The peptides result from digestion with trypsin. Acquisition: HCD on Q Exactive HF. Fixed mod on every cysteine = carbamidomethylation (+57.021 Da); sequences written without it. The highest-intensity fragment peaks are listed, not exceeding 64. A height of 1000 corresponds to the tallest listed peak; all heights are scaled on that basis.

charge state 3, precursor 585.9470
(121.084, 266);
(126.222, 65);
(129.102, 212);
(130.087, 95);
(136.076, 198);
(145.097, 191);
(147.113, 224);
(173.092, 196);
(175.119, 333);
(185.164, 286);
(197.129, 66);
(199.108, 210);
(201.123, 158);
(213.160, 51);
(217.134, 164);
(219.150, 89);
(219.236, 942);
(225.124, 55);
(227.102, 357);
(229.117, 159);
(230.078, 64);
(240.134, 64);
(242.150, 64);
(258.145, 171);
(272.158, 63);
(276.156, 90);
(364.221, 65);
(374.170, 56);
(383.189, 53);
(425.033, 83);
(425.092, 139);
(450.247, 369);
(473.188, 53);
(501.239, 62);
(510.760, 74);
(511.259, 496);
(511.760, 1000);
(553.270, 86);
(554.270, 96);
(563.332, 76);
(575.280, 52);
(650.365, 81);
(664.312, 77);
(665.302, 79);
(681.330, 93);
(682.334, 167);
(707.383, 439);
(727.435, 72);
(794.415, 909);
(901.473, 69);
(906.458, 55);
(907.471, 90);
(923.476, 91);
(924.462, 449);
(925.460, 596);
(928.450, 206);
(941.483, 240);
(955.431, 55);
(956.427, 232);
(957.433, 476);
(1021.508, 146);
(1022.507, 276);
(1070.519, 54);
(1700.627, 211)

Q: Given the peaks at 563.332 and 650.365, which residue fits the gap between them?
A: The peaks are 87.033 apart, matching serine (S) with residue mass 87.032.

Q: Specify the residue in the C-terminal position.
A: The residue is arginine (R).

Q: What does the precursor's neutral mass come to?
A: Using (m/z − 1.00728) × 3, the mass is 1754.819 Da.

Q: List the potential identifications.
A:
  TAVNDGQEFSGSIFQR (very strong)

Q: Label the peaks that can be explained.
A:
mz,ion
794.415,y7
924.462,y8-NH3
707.383,y6
450.247,y3
175.119,y1
941.483,y8
173.092,b2
145.097,a2
258.145,int GSI
923.476,y8-H2O
650.365,y5
563.332,y4
240.134,int GSI-H2O
272.158,b3
501.239,b5
1070.519,y9

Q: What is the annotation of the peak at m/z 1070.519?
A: The signal at m/z 1070.519 is annotated y9: the last 9 residues (EFSGSIFQR), charge 1+.

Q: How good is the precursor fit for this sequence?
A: Against the calculated m/z of 585.9481, the error is -1.8 ppm.

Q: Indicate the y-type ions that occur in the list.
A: y1, y3, y4, y5, y6, y7, y8 and y9.

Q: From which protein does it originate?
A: Voltage-dependent anion-selective channel (porin, Q94920), residues 181 to 196.